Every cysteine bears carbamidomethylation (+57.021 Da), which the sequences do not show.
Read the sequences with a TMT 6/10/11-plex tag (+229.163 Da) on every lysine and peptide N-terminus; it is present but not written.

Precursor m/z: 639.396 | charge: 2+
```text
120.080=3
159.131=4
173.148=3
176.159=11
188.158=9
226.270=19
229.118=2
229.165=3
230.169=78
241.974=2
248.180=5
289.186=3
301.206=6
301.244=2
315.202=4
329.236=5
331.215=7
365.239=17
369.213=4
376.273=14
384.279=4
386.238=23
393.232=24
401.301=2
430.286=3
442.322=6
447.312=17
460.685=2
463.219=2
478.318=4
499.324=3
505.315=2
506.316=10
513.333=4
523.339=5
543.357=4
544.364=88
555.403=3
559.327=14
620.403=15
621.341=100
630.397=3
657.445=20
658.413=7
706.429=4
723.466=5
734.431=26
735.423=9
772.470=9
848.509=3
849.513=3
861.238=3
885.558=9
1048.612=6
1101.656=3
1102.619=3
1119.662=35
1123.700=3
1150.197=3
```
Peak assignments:
m/z 621.341: b3
m/z 544.364: y3
m/z 230.169: intact tag
m/z 734.431: b4
m/z 393.232: b1
m/z 657.445: y4
m/z 447.312: y2
m/z 365.239: a1
m/z 376.273: y1
m/z 506.316: b2
m/z 772.470: y5
m/z 885.558: y6
m/z 478.318: a2
m/z 706.429: a4
m/z 430.286: y2-17
m/z 630.397: p-18(2+)
m/z 229.118: int LD
Possible identities: {"YLDLPAK": "about even, 45%", "LYDLPAK": "less likely, 25%"}
The order of two neighbouring residues is in doubt.
Observed mass: 1276.777 Da

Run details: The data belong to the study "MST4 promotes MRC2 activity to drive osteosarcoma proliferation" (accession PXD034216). The sample was prepared from Homo sapiens. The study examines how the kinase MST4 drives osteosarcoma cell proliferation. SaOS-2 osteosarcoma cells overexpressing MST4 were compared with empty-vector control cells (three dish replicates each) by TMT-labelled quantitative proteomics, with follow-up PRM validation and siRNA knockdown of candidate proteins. Experimental condition: strain: SaOS-2; material: osteosarcoma cells; tmt mix: MST4 overexpression and empty vector control, three replicates each. Enzyme: trypsin. The spectra come from Orbitrap Fusion, and fragmentation was by HCD.